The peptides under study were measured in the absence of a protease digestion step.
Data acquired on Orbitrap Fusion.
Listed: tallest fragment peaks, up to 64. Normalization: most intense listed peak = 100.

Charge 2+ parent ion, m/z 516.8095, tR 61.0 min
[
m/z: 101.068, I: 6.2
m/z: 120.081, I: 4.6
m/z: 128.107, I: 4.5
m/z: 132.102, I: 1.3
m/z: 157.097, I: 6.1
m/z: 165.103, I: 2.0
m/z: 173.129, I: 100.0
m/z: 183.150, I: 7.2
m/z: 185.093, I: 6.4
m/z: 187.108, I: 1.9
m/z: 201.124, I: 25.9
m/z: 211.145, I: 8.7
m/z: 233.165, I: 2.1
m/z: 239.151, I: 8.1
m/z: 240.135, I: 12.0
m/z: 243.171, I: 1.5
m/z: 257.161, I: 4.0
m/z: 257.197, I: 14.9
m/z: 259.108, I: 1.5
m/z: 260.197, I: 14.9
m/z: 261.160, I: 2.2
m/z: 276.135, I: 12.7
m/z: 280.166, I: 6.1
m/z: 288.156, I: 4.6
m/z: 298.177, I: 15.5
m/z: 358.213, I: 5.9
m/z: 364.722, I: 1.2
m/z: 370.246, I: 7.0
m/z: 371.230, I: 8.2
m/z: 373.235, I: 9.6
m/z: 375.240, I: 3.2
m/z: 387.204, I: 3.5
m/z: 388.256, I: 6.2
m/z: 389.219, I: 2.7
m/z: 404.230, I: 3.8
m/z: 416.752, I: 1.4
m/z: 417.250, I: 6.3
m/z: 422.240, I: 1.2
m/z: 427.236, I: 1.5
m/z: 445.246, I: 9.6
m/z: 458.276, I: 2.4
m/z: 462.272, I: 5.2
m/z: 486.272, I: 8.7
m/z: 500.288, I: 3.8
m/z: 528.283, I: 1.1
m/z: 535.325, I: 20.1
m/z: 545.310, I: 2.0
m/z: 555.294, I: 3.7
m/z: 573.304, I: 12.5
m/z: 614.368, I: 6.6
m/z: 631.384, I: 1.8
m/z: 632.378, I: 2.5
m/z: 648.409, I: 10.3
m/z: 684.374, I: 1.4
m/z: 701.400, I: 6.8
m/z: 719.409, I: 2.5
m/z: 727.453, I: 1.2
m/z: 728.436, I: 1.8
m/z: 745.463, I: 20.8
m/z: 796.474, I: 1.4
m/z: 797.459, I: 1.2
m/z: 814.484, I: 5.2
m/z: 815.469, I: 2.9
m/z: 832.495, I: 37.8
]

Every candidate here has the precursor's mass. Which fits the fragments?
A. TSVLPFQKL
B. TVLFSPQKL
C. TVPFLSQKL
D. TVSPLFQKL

D, namely TVSPLFQKL.

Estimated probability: 0.99
Matched peaks:
a2	173.129
y7	832.495
b2	201.124
y6	745.463
y4	535.325
int(SPL)	298.177
y2	260.197
int(FQ)	276.135
y5	648.409
int(SPLF)	445.246
y6++	373.235
int(PL)	211.145
int(PLFQ)	486.272
y3-NH3	371.230
int(PL-CO)	183.150
y3-H2O	370.246
int(PLFQK)	614.368
int(SP)	185.093
y3	388.256
int(SP-CO)	157.097
int(SPL-H2O)	280.166
int(PLF)	358.213
y7-H2O	814.484
b3	288.156
imm. F	120.081
int(QK)	257.161
int(FQK)	404.230
y7-NH3	815.469
int(LFQ)	389.219
int(LF)	261.160
int(LF-CO)	233.165
int(VS)	187.108
y6-NH3	728.436
y5-NH3	631.384
y2-NH3	243.171
y7++	416.752
y1	132.102
y6-NH3++	364.722